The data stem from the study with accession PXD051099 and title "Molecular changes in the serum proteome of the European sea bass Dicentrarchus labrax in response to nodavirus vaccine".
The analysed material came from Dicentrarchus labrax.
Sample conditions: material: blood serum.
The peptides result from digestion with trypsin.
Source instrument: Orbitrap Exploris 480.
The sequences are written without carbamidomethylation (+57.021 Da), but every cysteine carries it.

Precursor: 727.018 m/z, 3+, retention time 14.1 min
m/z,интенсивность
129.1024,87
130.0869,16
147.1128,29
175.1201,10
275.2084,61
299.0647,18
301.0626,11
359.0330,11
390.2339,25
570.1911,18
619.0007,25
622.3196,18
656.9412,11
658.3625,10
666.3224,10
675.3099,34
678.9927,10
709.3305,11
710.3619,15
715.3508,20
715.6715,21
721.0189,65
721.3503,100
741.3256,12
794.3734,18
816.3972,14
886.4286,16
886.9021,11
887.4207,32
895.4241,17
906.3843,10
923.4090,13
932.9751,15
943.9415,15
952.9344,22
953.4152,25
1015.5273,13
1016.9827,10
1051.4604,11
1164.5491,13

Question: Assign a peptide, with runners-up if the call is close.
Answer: EGQHQDVEQLKASHSDN(+0.98)KK (prob. 0.98)

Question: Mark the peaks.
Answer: 129.1024 is y1-H2O+, 130.0869 is y1-NH3+, 147.1128 is y1+, 275.2084 is y2+, 390.2339 is y3+, 622.3196 is y16+++, 721.0189 is precursor-H2O+++, 721.3503 is precursor-NH3+++, 794.3734 is b14++, 816.3972 is y7+, 886.4286 is b16-H2O++, 886.9021 is b16-NH3++, 887.4207 is y8+, 895.4241 is b16++, 906.3843 is b8-NH3+, 923.4090 is b8+, 932.9751 is y16++, 943.9415 is b17-H2O++, 952.9344 is b17++, 1015.5273 is y9+, 1016.9827 is b18++, 1051.4604 is b9+, 1164.5491 is b10+